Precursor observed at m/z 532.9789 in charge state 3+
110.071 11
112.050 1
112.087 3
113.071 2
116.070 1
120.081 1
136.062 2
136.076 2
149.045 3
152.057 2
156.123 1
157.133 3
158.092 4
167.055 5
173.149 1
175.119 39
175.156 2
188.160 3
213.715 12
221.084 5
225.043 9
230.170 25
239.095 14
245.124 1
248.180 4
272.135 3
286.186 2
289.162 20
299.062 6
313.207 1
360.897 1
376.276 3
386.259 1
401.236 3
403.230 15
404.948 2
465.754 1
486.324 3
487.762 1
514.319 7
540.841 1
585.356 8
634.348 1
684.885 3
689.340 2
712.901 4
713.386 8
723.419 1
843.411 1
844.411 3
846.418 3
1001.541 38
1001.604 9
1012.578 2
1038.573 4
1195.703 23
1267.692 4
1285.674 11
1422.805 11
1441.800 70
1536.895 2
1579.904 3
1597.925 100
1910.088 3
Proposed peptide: (tmt)-GGGIAHK(tmt)DLDR
Est. probability: 0.98
Alternatives: none close
Formula: C63[13C]8H119N19[15N]2O20; Monoisotopic mass: 1595.9149 Da; Precursor mass error: -0.0 ppm; Cleavages seen: 5 of 10; Source protein: Branched-chain alpha-ketoacid dehydrogenase kinase (BCKDK, O14874); Location: 317-327; Observed mass: 1595.915 Da; Stretches of unproven order: G1-G3, H6-D8, L9-D10
Peak identities:
110.07: imm(H)
112.09: imm(R-NH3)
158.09: y1-NH3+
175.12: y1+
230.17: tag ion
272.14: y2-H2O+
401.24: b3+
403.23: y3+
486.32: a4+
514.32: b4+
585.36: b5+
1012.58: y6+
1422.81: b10+

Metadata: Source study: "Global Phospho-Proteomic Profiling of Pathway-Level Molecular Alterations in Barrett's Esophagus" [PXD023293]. Source organism: Homo sapiens. Enzyme: trypsin. Recorded on Q Exactive HF-X. Fragment m/z values are singly charged equivalents where a charge could be assigned, and as recorded otherwise.